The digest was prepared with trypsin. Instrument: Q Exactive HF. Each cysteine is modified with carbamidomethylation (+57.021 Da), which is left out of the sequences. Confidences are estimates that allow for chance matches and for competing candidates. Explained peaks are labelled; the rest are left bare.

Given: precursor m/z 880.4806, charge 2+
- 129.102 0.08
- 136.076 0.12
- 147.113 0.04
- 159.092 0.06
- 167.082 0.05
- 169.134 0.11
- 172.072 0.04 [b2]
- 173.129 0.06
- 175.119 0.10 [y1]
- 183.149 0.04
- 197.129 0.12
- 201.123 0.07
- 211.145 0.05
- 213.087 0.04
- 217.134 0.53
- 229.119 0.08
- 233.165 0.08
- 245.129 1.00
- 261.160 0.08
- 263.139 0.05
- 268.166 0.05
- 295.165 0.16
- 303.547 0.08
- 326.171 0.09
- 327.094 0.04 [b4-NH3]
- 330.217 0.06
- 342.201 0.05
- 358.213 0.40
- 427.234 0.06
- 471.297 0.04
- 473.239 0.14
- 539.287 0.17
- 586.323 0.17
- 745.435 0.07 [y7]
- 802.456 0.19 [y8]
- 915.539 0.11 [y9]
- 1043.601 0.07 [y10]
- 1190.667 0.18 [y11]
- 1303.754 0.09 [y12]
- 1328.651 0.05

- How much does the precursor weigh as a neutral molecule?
  Result 1758.947 Da; calc: (m/z − 1.00728) × 2.

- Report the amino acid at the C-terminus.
  R, arginine.

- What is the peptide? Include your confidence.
  GNGDIIFQIGPGLFGVR - very high